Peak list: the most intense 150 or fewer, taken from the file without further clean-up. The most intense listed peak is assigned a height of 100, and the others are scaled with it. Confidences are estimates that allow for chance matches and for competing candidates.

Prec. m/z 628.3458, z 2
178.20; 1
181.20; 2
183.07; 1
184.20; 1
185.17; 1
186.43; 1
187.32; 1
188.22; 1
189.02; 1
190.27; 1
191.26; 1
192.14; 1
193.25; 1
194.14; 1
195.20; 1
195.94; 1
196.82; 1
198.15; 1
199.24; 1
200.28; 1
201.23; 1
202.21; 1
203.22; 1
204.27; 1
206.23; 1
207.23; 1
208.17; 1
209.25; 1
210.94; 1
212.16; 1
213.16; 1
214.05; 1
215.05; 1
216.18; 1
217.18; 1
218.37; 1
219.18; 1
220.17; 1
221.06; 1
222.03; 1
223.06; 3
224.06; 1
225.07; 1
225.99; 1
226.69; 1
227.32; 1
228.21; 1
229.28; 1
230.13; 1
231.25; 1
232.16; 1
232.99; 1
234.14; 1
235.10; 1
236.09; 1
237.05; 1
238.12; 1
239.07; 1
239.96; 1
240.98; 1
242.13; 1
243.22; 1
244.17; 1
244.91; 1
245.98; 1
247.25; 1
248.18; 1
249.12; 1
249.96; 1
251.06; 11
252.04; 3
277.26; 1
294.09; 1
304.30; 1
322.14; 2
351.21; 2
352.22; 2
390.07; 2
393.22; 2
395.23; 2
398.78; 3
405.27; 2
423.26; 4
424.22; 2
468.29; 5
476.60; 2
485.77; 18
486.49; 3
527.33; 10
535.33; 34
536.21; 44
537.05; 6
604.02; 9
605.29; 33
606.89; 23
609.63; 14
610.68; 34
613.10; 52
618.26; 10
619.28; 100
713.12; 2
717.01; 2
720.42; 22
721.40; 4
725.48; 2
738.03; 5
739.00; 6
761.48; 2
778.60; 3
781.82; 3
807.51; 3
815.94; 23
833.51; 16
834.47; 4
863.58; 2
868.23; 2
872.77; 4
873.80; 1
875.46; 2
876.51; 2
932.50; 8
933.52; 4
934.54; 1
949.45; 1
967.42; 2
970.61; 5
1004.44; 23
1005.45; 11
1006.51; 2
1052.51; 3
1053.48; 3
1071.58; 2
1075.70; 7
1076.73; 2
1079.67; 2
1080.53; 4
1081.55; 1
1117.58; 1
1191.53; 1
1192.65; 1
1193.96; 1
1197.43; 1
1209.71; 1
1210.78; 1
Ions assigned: 251.06 = y2-NH3 | 395.23 = a4 | 423.26 = b4 | 468.29 = y4 | 485.77 = y8²⁺ | 527.33 = y9-H2O²⁺ | 536.21 = b5 or y9²⁺ | 605.29 = y5 | 619.28 = p-H2O²⁺ | 720.42 = y6 | 721.40 = y6 13C | 833.51 = y7 | 834.47 = y7 13C | 875.46 = b8 | 1071.58 = y9 | 1075.70 = b10 | 1076.73 = b10 13C
Proposed sequence: ALTHIDHSLSR[+6.0201]
Certainty: 99%
Elemental formula: C47[13C]6H88N18O17
Share of listed intensity explained: 44%
Source protein: Methionine--tRNA ligase, cytoplasmic (MARS1, P56192)
Location: 120-130
Taxon: Homo sapiens
Order taken from the database: A1-L2, L9-S10

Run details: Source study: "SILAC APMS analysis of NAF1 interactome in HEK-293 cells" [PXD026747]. The sample material stems from Homo sapiens. Sample conditions: strain: Flp-In T-REx 293; material: cells; time: 3 h induction. Digestion was done with trypsin. Data were collected on LTQ Orbitrap Elite. Fragments were measured at unit resolution, so match them within 0.5 m/z.